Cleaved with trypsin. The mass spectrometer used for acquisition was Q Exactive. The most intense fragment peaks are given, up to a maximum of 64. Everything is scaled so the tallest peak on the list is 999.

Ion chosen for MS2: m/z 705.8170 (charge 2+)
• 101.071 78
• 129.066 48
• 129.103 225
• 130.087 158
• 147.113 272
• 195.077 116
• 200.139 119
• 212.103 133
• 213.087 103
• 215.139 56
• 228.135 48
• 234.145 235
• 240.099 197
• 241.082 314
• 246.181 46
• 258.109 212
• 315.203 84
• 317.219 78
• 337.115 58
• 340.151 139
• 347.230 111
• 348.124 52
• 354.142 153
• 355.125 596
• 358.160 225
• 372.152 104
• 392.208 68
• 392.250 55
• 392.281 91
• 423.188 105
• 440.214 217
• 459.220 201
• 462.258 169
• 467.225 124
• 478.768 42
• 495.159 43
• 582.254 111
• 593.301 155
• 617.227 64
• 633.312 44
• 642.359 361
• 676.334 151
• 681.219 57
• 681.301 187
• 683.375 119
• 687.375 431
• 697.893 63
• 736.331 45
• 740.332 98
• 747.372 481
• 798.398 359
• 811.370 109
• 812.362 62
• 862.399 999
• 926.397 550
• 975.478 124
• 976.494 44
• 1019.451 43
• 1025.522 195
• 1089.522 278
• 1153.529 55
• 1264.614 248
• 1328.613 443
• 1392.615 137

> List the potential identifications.
* QENIDAM(+15.99)M(+15.99)EAVK, confident, 99%

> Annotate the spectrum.
a1 101.071, y1-H2O 129.103, y1-NH3 130.087, y1 147.113, b2-H2O 240.099, b2-NH3 241.082, y2 246.181, b2 258.109, y3 317.219, internal-M(+15.99)EA 348.124, b3-H2O 354.142, b3-NH3 355.125, b3 372.152, b4-H2O 467.225, internal-AM(+15.99)M(+15.99)E 495.159, b5-H2O 582.254, y5 593.301, y6-CH4SO 676.334, y6 740.332, y7-CH4SO 747.372, y7 811.370, y8-CH4SO 862.399, y8 926.397, y9-CH4SO 975.478, y10-CH4SO 1089.522, y10 1153.529